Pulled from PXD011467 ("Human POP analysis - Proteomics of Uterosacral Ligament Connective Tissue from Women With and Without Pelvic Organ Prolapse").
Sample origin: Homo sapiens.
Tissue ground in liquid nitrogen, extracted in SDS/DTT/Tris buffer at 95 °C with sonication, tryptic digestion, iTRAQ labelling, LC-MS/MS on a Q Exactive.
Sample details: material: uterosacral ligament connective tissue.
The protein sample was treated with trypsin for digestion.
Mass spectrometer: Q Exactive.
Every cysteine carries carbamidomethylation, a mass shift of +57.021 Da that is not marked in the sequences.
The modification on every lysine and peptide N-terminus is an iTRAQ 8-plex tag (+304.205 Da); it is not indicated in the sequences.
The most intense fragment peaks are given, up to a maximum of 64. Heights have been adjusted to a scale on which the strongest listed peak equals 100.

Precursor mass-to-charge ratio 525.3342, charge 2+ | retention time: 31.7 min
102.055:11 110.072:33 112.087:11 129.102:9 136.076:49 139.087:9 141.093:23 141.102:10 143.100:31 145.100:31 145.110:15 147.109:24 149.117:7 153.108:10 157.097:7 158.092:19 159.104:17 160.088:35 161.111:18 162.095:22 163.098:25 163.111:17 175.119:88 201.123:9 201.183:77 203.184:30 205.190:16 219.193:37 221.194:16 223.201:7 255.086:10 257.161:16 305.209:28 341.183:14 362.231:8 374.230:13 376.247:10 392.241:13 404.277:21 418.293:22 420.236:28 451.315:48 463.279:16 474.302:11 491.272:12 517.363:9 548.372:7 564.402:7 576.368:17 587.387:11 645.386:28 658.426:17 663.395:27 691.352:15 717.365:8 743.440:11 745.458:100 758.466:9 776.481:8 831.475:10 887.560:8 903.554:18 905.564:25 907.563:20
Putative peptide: SALSIVR
P(correct): 98%
Modified residues: only the fixed ones
Formula: C39[13C]7H84N13[15N]O13
Calculated mass: 1048.6547 Da
Precursor error: -0.9 ppm
Bonds covered: 6 of 6
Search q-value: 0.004
Protein: Dual specificity protein phosphatase 3 (DUSP3, P51452)
Location: 149-155
Organism: Homo sapiens
Neutral mass: 1048.654 Da
Stretches of unproven order: none
Ion assignments: 112.087 Imm-R-NH3, 158.092 y1-NH3, 175.119 y1, 257.161 y2-NH3, 392.241 b1, 463.279 b2, 474.302 y4, 548.372 a3, 576.368 b3, 587.387 y5, 645.386 b4-H2O, 658.426 y6, 663.395 b4, 758.466 b5-H2O, 776.481 b5